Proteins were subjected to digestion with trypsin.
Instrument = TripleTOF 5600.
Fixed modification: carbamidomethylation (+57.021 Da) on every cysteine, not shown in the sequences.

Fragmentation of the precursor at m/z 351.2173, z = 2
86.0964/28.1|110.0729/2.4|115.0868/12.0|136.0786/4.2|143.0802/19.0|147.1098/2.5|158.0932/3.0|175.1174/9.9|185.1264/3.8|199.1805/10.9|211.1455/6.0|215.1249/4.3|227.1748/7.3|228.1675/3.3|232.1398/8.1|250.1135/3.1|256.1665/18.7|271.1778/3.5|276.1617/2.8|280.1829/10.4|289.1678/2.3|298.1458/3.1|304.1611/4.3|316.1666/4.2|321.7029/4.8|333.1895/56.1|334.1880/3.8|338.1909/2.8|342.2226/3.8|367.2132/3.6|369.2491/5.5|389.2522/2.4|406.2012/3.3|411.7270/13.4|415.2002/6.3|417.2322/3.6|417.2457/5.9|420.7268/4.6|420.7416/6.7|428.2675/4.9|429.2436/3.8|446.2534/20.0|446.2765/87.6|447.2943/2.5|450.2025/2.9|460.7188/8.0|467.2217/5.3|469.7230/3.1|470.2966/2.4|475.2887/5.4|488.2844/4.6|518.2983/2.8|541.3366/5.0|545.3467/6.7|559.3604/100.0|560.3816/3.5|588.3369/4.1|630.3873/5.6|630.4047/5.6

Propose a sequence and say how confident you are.
AALLTGR
ID confidence: very strong
Could also be: none close

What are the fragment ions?
86.0964 -> imm. L/I, 115.0868 -> a(2), 143.0802 -> b(2), 158.0932 -> y(1)-NH3, 175.1174 -> y(1), 185.1264 -> internal AL, 199.1805 -> internal LL-CO, 215.1249 -> y(4)-NH3 2+, 227.1748 -> internal LL, 228.1675 -> a(3), 232.1398 -> y(2), 256.1665 -> b(3), 271.1778 -> y(5)-H2O 2+, 280.1829 -> y(5) 2+, 316.1666 -> y(3)-NH3, 333.1895 -> y(3), 369.2491 -> b(4), 428.2675 -> y(4)-H2O, 429.2436 -> y(4)-NH3, 446.2765 -> y(4), 470.2966 -> b(5), 541.3366 -> y(5)-H2O, 559.3604 -> y(5), 630.3873 -> y(6)

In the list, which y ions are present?
y1, y2, y3, y4, y5 and y6.

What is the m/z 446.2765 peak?
The signal at m/z 446.2765 is annotated y(4): the last 4 residues (LTGR), charge 1+.

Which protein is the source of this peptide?
Arylsulfatase A (ARSA, P15289), residues 74 to 80; number of other genes with the same peptide: 1.